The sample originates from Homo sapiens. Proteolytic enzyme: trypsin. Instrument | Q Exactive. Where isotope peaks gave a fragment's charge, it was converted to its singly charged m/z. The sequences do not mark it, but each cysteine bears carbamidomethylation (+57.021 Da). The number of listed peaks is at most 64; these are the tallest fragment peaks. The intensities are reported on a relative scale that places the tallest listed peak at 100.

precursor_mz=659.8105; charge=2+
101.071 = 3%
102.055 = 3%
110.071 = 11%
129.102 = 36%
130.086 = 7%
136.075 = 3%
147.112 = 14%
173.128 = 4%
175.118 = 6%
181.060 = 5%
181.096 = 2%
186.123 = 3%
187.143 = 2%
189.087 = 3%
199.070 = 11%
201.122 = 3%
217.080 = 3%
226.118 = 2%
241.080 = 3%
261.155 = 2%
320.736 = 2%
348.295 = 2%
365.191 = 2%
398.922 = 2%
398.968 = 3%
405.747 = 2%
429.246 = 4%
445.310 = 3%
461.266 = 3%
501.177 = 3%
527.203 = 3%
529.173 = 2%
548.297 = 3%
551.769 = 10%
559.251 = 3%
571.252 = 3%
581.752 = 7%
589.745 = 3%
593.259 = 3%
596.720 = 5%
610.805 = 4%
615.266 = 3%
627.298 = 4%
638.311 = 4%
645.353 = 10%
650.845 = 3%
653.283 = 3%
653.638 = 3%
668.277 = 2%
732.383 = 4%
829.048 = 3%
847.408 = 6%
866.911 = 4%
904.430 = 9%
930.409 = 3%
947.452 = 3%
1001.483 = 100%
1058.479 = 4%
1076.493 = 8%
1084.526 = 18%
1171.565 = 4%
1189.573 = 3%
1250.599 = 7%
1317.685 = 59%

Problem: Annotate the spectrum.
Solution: y1 +K (147.112); y2 +N (261.155); y4 +TV (461.266); y5 +S (548.297); y6 +P (645.353); y7 +S (732.383); y8 +D (847.408); y9 +G (904.430); y10 +P (1001.483); y11^2+ +T (551.769); y12 +S (1189.573); b2 +ES (217.080); y1-H2O (129.102); y1-NH3 (130.086); y11-H2O (1084.526); y12-H2O (1171.565); b2-H2O (199.070); a1 (102.055); a2 (189.087); internal TV-CO (173.128); internal TV (201.122)

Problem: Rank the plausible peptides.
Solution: ESTPGDSPSTVNK, probability 0.99

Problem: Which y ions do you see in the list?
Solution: y1, y2, y4, y5, y6, y7, y8, y9, y10, y11 and y12.

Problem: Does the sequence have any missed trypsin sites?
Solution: Count: 0.